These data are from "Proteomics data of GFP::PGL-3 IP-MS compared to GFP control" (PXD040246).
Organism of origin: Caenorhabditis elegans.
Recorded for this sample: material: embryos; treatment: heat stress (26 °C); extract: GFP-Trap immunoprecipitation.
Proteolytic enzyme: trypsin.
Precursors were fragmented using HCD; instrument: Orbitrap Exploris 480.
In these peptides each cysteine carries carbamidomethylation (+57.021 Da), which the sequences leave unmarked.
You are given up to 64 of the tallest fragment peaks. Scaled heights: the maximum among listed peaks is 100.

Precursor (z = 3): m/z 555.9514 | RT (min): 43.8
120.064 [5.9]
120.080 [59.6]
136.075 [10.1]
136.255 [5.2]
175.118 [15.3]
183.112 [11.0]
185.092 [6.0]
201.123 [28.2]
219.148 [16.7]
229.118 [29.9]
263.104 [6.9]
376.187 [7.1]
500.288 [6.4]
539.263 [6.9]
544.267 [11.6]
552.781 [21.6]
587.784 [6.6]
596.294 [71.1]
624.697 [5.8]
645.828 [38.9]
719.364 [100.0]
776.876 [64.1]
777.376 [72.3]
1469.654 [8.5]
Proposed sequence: IDFVSPYERPWTR
ID confidence: confident
Formula: C78H112N20O21; Precursor error: +0.8 ppm; Share of listed intensity explained: 89%; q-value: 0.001; Taxon: Caenorhabditis elegans; Measured neutral mass: 1664.832 Da; Order not shown by the fragments: P6-T12
Ions assigned: 120.080 = imm(F), 136.075 = imm(Y), 175.118 = y1, 185.092 = internal SP, 201.123 = a2, 229.118 = b2, 263.104 = internal DF, 376.187 = b3, 544.267 = b5-H2O, 552.781 = y8++, 587.784 = y9-NH3++, 596.294 = y9++, 645.828 = y10++, 719.364 = y11++, 776.876 = y12++, 777.376 = y12++ isotope